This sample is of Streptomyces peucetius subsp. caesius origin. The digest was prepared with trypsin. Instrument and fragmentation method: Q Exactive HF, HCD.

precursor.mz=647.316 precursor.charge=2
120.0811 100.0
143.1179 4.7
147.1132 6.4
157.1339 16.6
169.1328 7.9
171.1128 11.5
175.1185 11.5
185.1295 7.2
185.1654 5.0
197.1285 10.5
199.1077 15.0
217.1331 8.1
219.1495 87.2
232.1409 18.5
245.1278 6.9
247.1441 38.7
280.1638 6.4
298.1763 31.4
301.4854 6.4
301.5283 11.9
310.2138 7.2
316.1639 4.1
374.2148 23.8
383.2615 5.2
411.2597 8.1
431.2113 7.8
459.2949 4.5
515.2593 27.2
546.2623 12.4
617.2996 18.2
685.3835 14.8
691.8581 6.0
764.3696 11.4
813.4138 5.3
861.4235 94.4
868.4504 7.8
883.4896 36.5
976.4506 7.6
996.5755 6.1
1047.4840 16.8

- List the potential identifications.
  {"FVADPFAGDAGAR": "99%"}

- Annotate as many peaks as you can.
  120.0811 is imm(F) | 143.1179 is internal VA-CO | 171.1128 is internal VA | 175.1185 is y1+ | 217.1331 is internal PF-CO | 219.1495 is a2+ | 245.1278 is internal PF | 247.1441 is b2+ | 316.1639 is internal PFA | 374.2148 is y4+ | 431.2113 is y9++ | 546.2623 is y6+ | 617.2996 is y7+ | 764.3696 is y8+ | 861.4235 is y9+ | 976.4506 is y10+ | 1047.4840 is y11+

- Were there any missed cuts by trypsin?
  There are none.

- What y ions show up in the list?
  y1, y4, y6, y7, y8, y9, y10 and y11.

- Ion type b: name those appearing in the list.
  b2.